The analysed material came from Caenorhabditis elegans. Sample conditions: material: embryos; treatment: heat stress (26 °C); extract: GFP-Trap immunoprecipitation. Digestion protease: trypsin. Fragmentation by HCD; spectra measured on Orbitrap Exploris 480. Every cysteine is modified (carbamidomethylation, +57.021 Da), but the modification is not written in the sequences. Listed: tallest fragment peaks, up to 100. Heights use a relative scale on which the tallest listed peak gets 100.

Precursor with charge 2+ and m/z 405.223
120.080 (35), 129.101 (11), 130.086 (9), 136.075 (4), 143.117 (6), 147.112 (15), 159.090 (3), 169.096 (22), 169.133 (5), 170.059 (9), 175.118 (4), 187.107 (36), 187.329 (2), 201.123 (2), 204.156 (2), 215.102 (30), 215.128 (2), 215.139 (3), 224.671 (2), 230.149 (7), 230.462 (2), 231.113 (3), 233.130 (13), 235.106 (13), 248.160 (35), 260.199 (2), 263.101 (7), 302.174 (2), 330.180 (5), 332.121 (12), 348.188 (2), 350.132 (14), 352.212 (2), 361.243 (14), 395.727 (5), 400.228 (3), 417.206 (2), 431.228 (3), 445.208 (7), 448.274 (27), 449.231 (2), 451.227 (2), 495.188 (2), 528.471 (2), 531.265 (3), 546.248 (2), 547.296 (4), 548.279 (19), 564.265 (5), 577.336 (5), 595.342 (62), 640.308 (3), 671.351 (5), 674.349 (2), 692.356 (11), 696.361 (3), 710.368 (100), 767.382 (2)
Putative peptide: VDFSLTK, probability 0.99
Mods: none | Calculated mass: 808.4331 Da | Bonds covered: 6 of 6 | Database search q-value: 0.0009 | Protein: RRM domain-containing protein (rsp-8, Q9XTZ2) | Residues: 149-155 | Species: Caenorhabditis elegans | Precursor neutral mass: 808.431 Da | Stretches of unproven order: none
Marked peaks: 147.112 is y1, 248.160 is y2, 361.243 is y3, 448.274 is y4, 595.342 is y5, 710.368 is y6, 215.102 is b2, 129.101 is y1-H2O, 130.086 is y1-NH3, 230.149 is y2-H2O, 577.336 is y5-H2O, 692.356 is y6-H2O, 187.107 is a2, 201.123 is internal SL, 215.139 is internal LT, 235.106 is internal FS, 263.101 is internal DF, 330.180 is internal FSL-H2O, 332.121 is internal DFS-H2O, 348.188 is internal FSL, 350.132 is internal DFS, 120.080 is Imm-F